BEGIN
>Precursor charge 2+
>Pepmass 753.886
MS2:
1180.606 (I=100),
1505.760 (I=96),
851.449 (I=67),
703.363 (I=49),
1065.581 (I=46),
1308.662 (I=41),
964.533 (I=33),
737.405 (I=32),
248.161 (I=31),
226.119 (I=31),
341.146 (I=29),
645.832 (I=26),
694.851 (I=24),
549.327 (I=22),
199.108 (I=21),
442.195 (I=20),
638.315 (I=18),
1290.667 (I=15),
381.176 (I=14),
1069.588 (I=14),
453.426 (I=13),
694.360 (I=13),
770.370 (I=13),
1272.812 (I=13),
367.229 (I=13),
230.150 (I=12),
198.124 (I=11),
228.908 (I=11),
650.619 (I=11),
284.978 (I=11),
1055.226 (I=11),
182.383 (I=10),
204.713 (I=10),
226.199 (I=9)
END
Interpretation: TPQDTINSTSTLTK
Estimated probability: 99%
Other possibilities: -
PTMs: none
Monoisotopic mass: 1505.7573 Da
Bonds covered: 9 of 13
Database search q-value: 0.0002
Protein: Nuclear division defective protein 1 (NDD1, Q08887)
Precursor neutral mass: 1505.757 Da
Peaks accounted for: 1180.606 y11 | 851.449 y8 | 703.363 y13++ | 1065.581 y10 | 1308.662 y12 | 964.533 y9 | 737.405 y7 | 248.161 y2 | 226.119 internal-PQ | 341.146 internal-PQD | 645.832 y12-H2O++ | 694.851 y13-NH3++ | 549.327 y5 | 199.108 b2 | 442.195 b4 | 638.315 b6-H2O | 1290.667 y12-H2O | 694.360 y13-H2O++ | 770.370 b7 | 230.150 y2-H2O | 198.124 internal-PQ-CO

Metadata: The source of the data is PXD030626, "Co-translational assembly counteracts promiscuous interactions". Sample organism: Saccharomyces cerevisiae. Recorded for this sample: material: affinity pull-down eluate. The peptides result from digestion with trypsin. Acquisition instrument: Orbitrap Fusion Lumos. Fragment m/z values are singly charged equivalents where a charge could be assigned, and as recorded otherwise.